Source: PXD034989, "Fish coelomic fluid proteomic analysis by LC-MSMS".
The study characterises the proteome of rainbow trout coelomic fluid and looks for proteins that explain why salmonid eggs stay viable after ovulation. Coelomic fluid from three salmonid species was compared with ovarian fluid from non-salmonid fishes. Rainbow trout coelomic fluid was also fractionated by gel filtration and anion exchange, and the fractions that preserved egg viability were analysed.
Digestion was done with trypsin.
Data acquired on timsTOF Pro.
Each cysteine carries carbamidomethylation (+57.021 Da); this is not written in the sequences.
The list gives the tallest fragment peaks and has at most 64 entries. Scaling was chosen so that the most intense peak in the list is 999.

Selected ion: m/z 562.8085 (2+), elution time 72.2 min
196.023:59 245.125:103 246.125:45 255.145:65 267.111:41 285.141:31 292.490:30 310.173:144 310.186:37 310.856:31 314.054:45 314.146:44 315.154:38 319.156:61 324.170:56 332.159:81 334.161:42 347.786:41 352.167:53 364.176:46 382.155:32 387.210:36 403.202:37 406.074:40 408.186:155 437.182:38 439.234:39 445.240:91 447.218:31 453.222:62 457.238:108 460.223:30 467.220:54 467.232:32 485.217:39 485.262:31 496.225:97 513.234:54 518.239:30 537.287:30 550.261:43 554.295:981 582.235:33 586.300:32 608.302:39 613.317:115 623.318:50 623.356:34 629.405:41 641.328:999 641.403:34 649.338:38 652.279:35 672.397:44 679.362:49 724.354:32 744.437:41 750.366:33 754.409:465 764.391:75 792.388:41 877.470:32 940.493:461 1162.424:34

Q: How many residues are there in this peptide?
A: Residues: 9.

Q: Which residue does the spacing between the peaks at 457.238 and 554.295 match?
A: The interval measures 97.057 and matches proline (P), residue mass 97.053.

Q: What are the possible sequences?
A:
1. AIWISPFYK 0.99

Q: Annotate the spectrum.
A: y2 310.173; y3 457.238; y4 554.295; y5 641.328; y6 754.409; y7 940.493; y3-H2O 439.234; y5-H2O 623.318; int(PF) 245.125; int(SPF-H2O) 314.146; int(SPF) 332.159; int(PFY) 408.186; int(ISPF) 445.240

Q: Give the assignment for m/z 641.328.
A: m/z 641.328 represents y5, namely the last 5 residues (SPFYK), charge 1+.

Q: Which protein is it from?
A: Amino acid transporter heavy chain SLC3A1 (slc3a1, A0A6P6L9A6, Carassius auratus), residues 154 to 162; number of other genes with the same peptide: 7.